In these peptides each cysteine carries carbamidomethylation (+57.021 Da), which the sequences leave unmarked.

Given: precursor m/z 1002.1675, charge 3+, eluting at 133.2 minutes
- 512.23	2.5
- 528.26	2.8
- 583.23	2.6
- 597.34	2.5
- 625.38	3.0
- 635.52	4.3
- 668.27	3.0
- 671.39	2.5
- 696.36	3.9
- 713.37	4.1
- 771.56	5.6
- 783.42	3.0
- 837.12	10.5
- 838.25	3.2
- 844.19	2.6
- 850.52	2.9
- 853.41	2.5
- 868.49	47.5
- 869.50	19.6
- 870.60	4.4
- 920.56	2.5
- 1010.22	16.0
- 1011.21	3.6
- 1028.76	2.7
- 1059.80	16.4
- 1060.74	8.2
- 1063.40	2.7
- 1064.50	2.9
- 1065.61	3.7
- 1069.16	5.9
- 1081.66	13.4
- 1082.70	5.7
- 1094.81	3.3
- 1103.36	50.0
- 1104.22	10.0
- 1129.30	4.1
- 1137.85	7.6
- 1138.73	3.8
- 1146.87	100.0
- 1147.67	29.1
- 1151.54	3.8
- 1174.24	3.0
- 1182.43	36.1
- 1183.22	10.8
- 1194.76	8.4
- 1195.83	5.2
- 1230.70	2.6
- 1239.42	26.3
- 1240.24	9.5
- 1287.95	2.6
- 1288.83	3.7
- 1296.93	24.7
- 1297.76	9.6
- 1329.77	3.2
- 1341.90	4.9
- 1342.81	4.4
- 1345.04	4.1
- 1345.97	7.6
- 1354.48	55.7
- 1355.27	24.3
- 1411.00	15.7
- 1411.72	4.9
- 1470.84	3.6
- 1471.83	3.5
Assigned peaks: {"y8": 868.49, "y10 +NV": 1081.66, "y11 +L": 1194.76, "y12 +F": 1341.90, "y13 +E": 1470.84, "y15++ +MA": 837.12, "y18++ +SQM": 1010.22, "y19++ +V": 1059.80, "y20++ +S": 1103.36, "y21++ +S": 1146.87, "y22++ +A": 1182.43, "y23++ +N": 1239.42, "y24++ +D": 1296.93, "y25++ +D": 1354.48, "y26++ +I": 1411.00, "b5": 528.26, "b7 +NA": 713.37, "b20++": 1069.16, "y8-H2O": 850.52, "b6-NH3": 625.38, "b7-NH3": 696.36, "b8-NH3": 783.42, "y8 M+1": 869.50, "y10 M+1": 1082.70, "y11 M+1": 1195.83, "y12 M+1": 1342.81, "y13 M+1": 1471.83}
Best candidate: LAIDDNASSVSQMMAEFLNVPHTTVVSK
Match confidence: 0.99
Modified residues: none
Elemental formula: C129H210N34O44S2
Monoisotopic mass: 3003.4682 Da
Mass error: +4.2 ppm
Bond coverage: 15 of 27
Order not shown by the fragments: L1-A2, S11-M13, M14-A15, N19-V20, P21-K28

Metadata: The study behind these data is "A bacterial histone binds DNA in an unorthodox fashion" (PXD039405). Proteins were digested with trypsin. Note that fragmentation was by CID. Fragment masses are of low resolution, good to about 0.5 m/z.